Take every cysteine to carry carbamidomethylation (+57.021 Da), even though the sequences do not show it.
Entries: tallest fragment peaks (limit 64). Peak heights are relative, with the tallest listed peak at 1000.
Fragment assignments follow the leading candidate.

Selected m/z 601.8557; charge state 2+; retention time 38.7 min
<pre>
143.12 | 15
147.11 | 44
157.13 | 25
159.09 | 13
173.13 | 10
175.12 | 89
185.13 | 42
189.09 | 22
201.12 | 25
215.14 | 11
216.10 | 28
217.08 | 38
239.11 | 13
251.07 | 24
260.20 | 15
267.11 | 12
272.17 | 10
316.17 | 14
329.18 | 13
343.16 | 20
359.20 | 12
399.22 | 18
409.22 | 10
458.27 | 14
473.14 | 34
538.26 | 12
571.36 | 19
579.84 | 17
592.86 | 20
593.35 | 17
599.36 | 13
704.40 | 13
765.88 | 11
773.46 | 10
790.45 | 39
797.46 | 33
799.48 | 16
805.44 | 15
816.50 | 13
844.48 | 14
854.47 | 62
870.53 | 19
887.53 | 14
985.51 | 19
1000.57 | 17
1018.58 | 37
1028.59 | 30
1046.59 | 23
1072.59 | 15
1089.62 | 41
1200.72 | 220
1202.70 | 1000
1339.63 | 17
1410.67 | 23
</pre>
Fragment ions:
157.13 → a2
175.12 → y1
185.13 → b2
316.17 → b3
592.86 → p-H2O++
593.35 → p-NH3++
599.36 → y5-NH3
799.48 → y7-NH3
816.50 → y7
854.47 → b9-H2O
887.53 → y8
1000.57 → y9-H2O
1018.58 → y9
1028.59 → b10
1072.59 → y10-NH3
1089.62 → y10
1202.70 → p
Sequence: IAMATVTALRR
Match confidence: 99%
Modifications: none
Molecular formula: C51H95N17O14S
Theoretical neutral mass: 1201.6965 Da
Share of listed intensity explained: 62%
Backbone bonds with an ion: 5 of 10
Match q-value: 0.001
Observed mass: 1201.697 Da
Order not shown by the fragments: T5-R10

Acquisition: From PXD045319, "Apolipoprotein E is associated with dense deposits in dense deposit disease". The biological material was derived from Homo sapiens. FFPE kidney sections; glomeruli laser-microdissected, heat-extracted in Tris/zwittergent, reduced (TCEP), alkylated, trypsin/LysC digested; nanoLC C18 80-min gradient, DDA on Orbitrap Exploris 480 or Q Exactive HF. Sample conditions: material: laser-microdissected glomeruli (FFPE kidney biopsy); clinical group: C3 glomerulonephritis. Enzyme: trypsin.